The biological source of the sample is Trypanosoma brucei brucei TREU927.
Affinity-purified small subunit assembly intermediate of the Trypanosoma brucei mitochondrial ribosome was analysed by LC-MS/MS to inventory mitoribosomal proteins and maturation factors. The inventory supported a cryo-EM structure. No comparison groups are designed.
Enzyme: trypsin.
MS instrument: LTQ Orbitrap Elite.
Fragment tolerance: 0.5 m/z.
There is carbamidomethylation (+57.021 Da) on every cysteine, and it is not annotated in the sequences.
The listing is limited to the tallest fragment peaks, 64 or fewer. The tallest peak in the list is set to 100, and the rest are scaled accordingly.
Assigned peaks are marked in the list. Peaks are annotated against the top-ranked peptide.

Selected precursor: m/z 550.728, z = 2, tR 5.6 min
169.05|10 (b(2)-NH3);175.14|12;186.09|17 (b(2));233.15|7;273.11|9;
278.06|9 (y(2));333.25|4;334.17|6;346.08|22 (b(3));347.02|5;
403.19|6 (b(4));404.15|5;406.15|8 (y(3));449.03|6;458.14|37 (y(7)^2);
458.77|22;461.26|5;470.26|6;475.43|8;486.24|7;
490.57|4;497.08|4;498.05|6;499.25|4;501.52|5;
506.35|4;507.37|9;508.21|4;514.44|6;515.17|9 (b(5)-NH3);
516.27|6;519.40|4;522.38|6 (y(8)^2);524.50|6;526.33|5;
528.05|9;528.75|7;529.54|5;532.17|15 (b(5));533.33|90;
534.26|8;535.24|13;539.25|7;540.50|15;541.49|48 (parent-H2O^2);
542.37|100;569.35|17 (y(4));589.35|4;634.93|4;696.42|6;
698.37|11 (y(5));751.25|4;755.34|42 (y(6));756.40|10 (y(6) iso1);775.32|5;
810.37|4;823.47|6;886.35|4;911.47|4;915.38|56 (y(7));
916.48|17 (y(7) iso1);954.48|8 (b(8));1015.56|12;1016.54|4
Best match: GQCGEYQMK
Assignment confidence: near certain
Elemental formula: C44H69N13O16S2; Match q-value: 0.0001